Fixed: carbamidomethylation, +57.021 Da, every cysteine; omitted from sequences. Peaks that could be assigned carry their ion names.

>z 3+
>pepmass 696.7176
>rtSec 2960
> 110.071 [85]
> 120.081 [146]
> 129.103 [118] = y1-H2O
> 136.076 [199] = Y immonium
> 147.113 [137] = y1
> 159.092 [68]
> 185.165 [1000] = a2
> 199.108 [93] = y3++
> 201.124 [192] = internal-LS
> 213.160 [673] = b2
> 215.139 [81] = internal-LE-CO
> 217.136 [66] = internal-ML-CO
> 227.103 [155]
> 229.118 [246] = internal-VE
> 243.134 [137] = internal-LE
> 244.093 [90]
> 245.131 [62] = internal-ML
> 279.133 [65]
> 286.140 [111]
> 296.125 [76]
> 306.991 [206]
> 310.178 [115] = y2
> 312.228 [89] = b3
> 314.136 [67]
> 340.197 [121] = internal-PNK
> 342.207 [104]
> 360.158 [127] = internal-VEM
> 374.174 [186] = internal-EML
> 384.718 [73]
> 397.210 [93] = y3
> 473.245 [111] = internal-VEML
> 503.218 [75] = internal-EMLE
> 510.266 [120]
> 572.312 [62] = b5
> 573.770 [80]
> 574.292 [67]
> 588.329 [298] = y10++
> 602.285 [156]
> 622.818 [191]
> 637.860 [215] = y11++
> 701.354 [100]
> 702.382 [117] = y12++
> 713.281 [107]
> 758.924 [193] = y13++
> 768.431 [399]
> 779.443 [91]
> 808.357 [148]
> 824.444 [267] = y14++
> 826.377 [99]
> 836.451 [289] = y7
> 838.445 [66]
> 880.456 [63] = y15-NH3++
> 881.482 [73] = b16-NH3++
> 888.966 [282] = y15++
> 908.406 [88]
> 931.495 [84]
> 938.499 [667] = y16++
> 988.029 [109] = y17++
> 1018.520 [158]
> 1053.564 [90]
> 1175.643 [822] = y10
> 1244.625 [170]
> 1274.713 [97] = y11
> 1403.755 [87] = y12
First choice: IVVEMLEVPNKPTQLSYK, 0.99
Chemical formula: C95H158N22O28S
Monoisotopic mass: 2087.1337 Da
Precursor mass error: -1.3 ppm
Cleavages seen: 12 of 17
Species: Homo sapiens

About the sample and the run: Derived from Homo sapiens. The spectra were recorded with HCD fragmentation.